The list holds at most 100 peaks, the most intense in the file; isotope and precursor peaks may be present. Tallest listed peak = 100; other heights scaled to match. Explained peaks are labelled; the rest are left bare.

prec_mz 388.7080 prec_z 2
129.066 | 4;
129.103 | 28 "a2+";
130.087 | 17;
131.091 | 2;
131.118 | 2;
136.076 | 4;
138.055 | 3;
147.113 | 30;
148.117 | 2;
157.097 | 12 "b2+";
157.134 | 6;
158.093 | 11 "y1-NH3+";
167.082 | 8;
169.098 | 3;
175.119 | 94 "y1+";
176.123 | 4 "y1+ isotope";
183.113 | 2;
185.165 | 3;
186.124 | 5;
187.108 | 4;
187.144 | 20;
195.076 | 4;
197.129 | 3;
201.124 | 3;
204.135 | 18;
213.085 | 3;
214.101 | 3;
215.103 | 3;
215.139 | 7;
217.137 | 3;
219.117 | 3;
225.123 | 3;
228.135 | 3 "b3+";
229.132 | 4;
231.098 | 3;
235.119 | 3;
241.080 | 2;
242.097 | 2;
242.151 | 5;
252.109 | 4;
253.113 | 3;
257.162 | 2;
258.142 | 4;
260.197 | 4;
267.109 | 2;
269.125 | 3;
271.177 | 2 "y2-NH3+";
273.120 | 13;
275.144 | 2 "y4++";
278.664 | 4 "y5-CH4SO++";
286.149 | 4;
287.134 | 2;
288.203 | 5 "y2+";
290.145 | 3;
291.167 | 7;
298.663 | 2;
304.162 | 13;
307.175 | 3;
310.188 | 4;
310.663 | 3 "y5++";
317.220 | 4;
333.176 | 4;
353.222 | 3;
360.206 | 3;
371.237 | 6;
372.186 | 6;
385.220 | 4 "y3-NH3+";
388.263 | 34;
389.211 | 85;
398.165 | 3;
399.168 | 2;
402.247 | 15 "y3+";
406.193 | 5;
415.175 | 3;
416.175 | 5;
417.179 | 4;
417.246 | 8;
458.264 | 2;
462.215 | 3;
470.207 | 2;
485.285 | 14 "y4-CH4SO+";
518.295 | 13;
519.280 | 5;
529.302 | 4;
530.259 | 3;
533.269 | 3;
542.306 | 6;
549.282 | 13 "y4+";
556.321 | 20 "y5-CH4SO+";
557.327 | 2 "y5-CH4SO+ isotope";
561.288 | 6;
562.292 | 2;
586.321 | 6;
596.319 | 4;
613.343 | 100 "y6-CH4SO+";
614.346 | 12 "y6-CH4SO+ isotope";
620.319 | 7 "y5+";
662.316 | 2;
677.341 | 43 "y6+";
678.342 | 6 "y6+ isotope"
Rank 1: VGAM[Oxidation]NLR (high, 99%)
Mods: oxidation on M4 | Share of listed intensity explained: 45% | Bond coverage: 6 of 6 | Residues whose order the peaks leave open: none

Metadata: The sample material stems from Moorella thermoacetica ATCC 39073. Conditions of this sample: strain: ATCC 39073. Protease: trypsin. The measurements used Orbitrap Fusion Lumos as the mass spectrometer and HCD for fragmentation.